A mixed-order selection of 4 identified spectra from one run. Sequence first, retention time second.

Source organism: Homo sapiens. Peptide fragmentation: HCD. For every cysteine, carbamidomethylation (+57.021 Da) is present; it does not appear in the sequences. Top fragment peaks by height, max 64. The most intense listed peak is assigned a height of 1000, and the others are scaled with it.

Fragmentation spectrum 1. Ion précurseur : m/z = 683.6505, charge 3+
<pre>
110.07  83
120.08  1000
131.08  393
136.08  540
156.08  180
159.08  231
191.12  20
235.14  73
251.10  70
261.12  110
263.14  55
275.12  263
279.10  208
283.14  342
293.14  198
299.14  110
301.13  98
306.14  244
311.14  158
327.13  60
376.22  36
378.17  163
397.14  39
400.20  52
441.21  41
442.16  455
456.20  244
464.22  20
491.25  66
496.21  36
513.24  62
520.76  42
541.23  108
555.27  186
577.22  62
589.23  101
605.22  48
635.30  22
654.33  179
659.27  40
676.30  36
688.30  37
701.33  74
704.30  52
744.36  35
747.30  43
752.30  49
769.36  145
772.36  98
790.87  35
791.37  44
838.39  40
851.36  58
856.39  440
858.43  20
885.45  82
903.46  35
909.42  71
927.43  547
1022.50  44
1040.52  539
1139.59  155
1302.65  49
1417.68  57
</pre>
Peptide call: SAFYYDYVLASDVVYHH
Chance of being right: 0.99
Fragment matches:
immonium H: 110.07
immonium F: 120.08
a2: 131.08
immonium Y: 136.08
y1: 156.08
b2: 159.08
internal YV-28: 235.14
internal YD-28: 251.10
internal YV: 263.14
y2-18: 275.12
internal YD: 279.10
internal FY-28: 283.14
y2: 293.14
internal YY-28: 299.14
internal YH: 301.13
b3: 306.14
internal FY: 311.14
internal YY: 327.13
internal YVL: 376.22
internal DYV: 378.17
internal VYH: 400.20
internal YYD: 442.16
y3: 456.20
y8(2+): 464.22
internal DYVL: 491.25
y9(2+): 520.76
internal YDYV: 541.23
y4: 555.27
internal FYYD: 589.23
internal YYDY: 605.22
y5: 654.33
b6: 747.30
y6: 769.36
y13(2+): 790.87
y13(2+) iso1: 791.37
y7-18: 838.39
y7: 856.39
y8-18: 909.42
y8: 927.43
y9-18: 1022.50
y9: 1040.52
y10: 1139.59
y11: 1302.65
y12: 1417.68
RT: 52.0 min

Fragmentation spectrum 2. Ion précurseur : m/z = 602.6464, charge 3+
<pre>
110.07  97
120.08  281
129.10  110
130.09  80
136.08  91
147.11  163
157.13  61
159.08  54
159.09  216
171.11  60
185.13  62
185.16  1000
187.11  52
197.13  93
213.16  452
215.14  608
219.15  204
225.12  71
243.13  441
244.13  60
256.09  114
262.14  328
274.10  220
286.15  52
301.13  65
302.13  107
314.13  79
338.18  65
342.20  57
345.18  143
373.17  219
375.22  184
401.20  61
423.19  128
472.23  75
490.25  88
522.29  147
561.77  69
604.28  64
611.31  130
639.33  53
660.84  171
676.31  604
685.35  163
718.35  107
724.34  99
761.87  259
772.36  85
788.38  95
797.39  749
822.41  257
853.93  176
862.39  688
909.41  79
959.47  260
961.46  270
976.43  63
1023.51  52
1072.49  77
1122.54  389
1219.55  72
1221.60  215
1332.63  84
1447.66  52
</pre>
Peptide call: VLASDVVYHHYFLDK
Chance of being right: 0.99
Fragment matches:
immonium H: 110.07
immonium F: 120.08
y1-18: 129.10
y1-17: 130.09
immonium Y: 136.08
y1: 147.11
internal LA-28: 157.13
internal AS: 159.08
internal LA: 185.13
a2: 185.16
b2: 213.16
y2-18: 244.13
internal ASD-18: 256.09
y2: 262.14
internal ASD: 274.10
internal YH: 301.13
internal SDV: 302.13
internal ASDV: 373.17
y3: 375.22
internal SDVV: 401.20
y4: 522.29
y8(2+): 561.77
y9(2+): 611.31
y10(2+): 660.84
y5: 685.35
y11(2+): 718.35
y12(2+): 761.87
y13-18(2+): 788.38
y13(2+): 797.39
y6: 822.41
y14(2+): 853.93
y7: 959.47
y8: 1122.54
y9: 1221.60
Probably mixed in: ELVWGEDLDK, charge 2, m/z 602.30; its peaks: b2 243.13, b3 342.20, y4 490.25, y6 676.31, y7 862.39, y8 961.46
RT: 40.6 min

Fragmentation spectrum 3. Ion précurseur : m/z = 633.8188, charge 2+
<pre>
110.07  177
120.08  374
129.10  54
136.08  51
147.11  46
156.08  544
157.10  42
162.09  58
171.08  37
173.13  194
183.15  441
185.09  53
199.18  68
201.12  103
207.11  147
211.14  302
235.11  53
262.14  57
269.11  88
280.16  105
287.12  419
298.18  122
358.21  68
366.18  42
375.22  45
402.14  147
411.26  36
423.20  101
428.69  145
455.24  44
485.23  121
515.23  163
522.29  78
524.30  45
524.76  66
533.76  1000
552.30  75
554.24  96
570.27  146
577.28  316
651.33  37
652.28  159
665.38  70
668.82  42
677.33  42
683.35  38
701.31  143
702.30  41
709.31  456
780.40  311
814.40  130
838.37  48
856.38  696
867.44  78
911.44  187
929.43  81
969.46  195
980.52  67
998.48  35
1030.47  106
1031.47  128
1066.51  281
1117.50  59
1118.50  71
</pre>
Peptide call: ISPLFGHLDMH
Chance of being right: 0.99
Fragment matches:
immonium H: 110.07
immonium F: 120.08
y1: 156.08
internal SP-28: 157.10
a2: 173.13
internal PL-28: 183.15
internal SP: 185.09
b2: 201.12
internal PL: 211.14
y2-18: 269.11
b3-18: 280.16
y2: 287.12
b3: 298.18
internal PLF: 358.21
internal HLD: 366.18
y3: 402.14
b4: 411.26
internal GHLD: 423.20
y7(2+): 428.69
internal LFGH: 455.24
y8(2+): 485.23
y4: 515.23
y9-18(2+): 524.76
y9(2+): 533.76
y10(2+): 577.28
y5: 652.28
internal PLFGHL: 665.38
y6: 709.31
y7-18: 838.37
y7: 856.38
y8: 969.46
b9: 980.52
y9: 1066.51
RT: 42.9 min

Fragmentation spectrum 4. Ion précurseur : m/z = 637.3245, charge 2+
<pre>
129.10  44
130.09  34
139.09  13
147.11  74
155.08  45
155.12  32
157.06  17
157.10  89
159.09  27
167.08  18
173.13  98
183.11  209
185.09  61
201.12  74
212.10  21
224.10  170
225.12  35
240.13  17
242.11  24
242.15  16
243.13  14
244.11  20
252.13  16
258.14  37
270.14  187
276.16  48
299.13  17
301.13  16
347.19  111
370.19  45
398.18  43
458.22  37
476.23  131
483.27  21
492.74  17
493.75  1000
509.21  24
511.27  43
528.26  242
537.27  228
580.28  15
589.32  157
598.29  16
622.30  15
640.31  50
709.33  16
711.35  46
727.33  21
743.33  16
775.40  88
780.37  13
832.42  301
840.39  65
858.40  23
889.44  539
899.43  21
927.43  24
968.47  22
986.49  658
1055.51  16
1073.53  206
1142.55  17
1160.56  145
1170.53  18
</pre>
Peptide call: LSSPGGWLEAEK
Chance of being right: 0.99
Fragment matches:
y1-18: 129.10
y1-17: 130.09
y1: 147.11
internal PG: 155.08
internal SP-28: 157.10
immonium W: 159.09
internal SP-18: 167.08
a2: 173.13
b2-18: 183.11
internal SP: 185.09
b2: 201.12
internal PGG: 212.10
internal SPG-18: 224.10
internal LE-18: 225.12
internal SPG: 242.11
internal LE: 243.13
internal GW: 244.11
y2-18: 258.14
b3-18: 270.14
y2: 276.16
internal SPGG: 299.13
internal GGW: 301.13
y3: 347.19
internal PGGW: 398.18
y4-18: 458.22
y4: 476.23
y9(2+): 493.75
internal PGGWL: 511.27
y10-18(2+): 528.26
y10(2+): 537.27
y5: 589.32
internal PGGWLE: 640.31
y6: 775.40
y7: 832.42
y8: 889.44
y9: 986.49
y10-18: 1055.51
y10: 1073.53
y11-18: 1142.55
y11: 1160.56
RT: 39.0 min